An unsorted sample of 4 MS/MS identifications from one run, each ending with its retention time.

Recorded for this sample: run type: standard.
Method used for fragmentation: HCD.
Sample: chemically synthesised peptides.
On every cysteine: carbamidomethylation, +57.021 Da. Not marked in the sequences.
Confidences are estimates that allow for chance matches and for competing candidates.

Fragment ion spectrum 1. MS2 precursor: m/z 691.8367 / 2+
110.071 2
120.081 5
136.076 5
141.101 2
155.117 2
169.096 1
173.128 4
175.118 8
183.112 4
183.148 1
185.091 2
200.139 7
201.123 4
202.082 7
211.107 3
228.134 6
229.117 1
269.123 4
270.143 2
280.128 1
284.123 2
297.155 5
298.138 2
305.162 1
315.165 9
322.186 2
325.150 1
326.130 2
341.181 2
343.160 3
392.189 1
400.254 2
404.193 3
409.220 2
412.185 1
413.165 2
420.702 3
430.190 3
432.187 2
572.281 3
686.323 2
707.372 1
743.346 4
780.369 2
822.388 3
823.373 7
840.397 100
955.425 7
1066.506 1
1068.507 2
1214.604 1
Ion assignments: 120.081 [immonium F], 136.076 [immonium Y], 173.128 [a2], 175.118 [y1], 183.112 [b2-H2O], 200.139 [int NL-CO], 201.123 [b2], 202.082 [int SN], 228.134 [int NL], 229.117 [int LD], 269.123 [int PGN], 297.155 [b3-H2O], 298.138 [b3-NH3], 305.162 [y2-NH3], 315.165 [b3], 322.186 [y2], 343.160 [int NLD], 392.189 [y3-NH3], 409.220 [y3], 412.185 [y7-NH3++], 420.702 [y7++], 430.190 [int SNLD], 432.187 [int PGNY], 572.281 [y4], 686.323 [y5], 743.346 [y6], 822.388 [y7-H2O], 823.373 [y7-NH3], 840.397 [y7], 955.425 [y8], 1068.507 [y9]
Putative peptide: LSNLDPGNYSFR
Estimated probability: 99%
RT (min): 37.7

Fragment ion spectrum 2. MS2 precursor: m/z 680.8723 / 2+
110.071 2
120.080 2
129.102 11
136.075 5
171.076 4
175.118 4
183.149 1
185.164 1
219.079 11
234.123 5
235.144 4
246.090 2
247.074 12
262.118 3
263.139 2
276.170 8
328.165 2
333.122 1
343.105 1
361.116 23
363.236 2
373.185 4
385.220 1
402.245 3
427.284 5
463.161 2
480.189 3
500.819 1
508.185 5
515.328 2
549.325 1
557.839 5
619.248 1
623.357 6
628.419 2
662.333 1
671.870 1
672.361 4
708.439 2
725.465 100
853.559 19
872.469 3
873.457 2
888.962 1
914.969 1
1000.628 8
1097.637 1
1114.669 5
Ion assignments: 120.080 [immonium F], 175.118 [y1], 219.079 [a2], 234.123 [int NF-CO], 246.090 [int MN], 247.074 [b2], 262.118 [int NF], 276.170 [int FK], 333.122 [a3], 343.105 [b3-H2O], 361.116 [b3], 363.236 [y6++], 385.220 [y3-NH3], 402.245 [y3], 427.284 [y7++], 480.189 [a4], 500.819 [y8++], 508.185 [b4], 515.328 [y4], 549.325 [y9-NH3++], 557.839 [y9++], 619.248 [b5-NH3], 623.357 [y10++], 671.870 [p-H2O++], 672.361 [p-NH3++], 708.439 [y6-NH3], 725.465 [y6], 853.559 [y7], 1000.628 [y8], 1097.637 [y9-NH3], 1114.669 [y9]
Putative peptide: DMNFKPLINLR
Estimated probability: 99%
RT (min): 48.1

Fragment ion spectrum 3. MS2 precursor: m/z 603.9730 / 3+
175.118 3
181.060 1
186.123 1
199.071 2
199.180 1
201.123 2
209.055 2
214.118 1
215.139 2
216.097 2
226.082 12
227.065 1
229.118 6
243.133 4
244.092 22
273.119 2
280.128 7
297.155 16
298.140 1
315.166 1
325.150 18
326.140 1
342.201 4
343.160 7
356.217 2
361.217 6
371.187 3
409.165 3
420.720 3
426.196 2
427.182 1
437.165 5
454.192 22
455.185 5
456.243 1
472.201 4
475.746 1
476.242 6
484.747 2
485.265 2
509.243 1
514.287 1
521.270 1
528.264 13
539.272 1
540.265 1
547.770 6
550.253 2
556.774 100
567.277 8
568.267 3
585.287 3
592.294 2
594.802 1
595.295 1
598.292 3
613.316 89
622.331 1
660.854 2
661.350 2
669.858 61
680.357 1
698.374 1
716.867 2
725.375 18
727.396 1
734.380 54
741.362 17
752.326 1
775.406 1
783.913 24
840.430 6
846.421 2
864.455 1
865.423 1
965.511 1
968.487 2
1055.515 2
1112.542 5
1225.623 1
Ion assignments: 175.118 [y1], 186.123 [int NV-CO], 201.123 [int VE-CO], 214.118 [int NV], 215.139 [int EL-CO], 216.097 [a2], 226.082 [b2-H2O], 227.065 [b2-NH3], 229.118 [int VE], 243.133 [int EL], 244.092 [b2], 273.119 [int GSQ], 315.166 [a3], 325.150 [b3-H2O], 342.201 [int VEL], 343.160 [b3], 356.217 [int ELL], 361.217 [y3], 371.187 [y6++], 420.720 [y7++], 454.192 [b4-H2O], 456.243 [int NVEL], 472.201 [b4], 475.746 [y8-H2O++], 476.242 [y4], 484.747 [y8++], 528.264 [y9++], 547.770 [y10-H2O++], 556.774 [y10++], 567.277 [b5-H2O], 585.287 [b5], 594.802 [b11-H2O++], 595.295 [b11-NH3++], 598.292 [p-NH3+++], 613.316 [y11++], 660.854 [y12-H2O++], 661.350 [y12-NH3++], 669.858 [y12++], 680.357 [b6-H2O], 698.374 [b6], 725.375 [y13-H2O++], 734.380 [y13++], 741.362 [y6], 775.406 [y14-NH3++], 783.913 [y14++], 840.430 [y7], 968.487 [y8], 1055.515 [y9], 1112.542 [y10], 1225.623 [y11]
Putative peptide: ENVELLGSQVHQDSVR
Estimated probability: 99%
RT (min): 32.6

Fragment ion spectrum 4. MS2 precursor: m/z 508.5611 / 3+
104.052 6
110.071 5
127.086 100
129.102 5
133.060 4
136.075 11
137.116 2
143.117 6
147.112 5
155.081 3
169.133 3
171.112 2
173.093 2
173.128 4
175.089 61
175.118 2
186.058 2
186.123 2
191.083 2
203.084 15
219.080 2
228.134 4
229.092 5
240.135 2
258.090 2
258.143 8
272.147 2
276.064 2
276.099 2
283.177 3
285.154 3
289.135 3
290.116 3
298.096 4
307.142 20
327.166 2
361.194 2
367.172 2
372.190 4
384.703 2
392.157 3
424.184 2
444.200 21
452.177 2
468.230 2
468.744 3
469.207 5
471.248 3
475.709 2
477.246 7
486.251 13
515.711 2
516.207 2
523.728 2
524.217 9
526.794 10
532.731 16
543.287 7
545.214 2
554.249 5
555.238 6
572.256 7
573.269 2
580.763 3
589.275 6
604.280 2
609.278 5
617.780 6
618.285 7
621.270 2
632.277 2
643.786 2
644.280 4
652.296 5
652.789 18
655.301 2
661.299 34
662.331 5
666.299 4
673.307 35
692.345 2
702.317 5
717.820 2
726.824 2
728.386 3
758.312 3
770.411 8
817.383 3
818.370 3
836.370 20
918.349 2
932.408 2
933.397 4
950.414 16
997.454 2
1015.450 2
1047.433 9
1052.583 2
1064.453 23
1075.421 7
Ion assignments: 104.052 [immonium M], 110.071 [immonium H], 129.102 [y1-H2O], 136.075 [immonium Y], 143.117 [int GI-CO], 147.112 [y1], 171.112 [int GI], 175.089 [a2], 191.083 [int MS-CO], 203.084 [b2], 219.080 [int MS], 228.134 [int IN], 229.092 [int NN], 240.135 [int SGI-H2O], 258.090 [int MSG-H2O], 258.143 [int SGI], 276.099 [int MSG], 285.154 [int GIN], 289.135 [y2-H2O], 290.116 [b3], 298.096 [int HC], 307.142 [y2], 367.172 [int TQH], 372.190 [int SGIN], 392.157 [int NNY], 444.200 [y3], 475.709 [y7++], 523.728 [y8-H2O++], 524.217 [y8-NH3++], 532.731 [y8++], 554.249 [y4-H2O], 555.238 [y4-NH3], 572.256 [y4], 580.763 [y9-NH3++], 589.275 [y9++], 617.780 [y10++], 618.285 [y10++ M+1], 652.296 [y11-H2O++], 652.789 [y11-NH3++], 655.301 [y5-H2O], 661.299 [y11++], 673.307 [y5], 717.820 [y12-H2O++], 726.824 [y12++], 836.370 [y6], 932.408 [y7-H2O], 950.414 [y7], 1047.433 [y8-NH3], 1064.453 [y8]
Putative peptide: AMSGINNYTQHCK
Estimated probability: 99%
RT (min): 22.7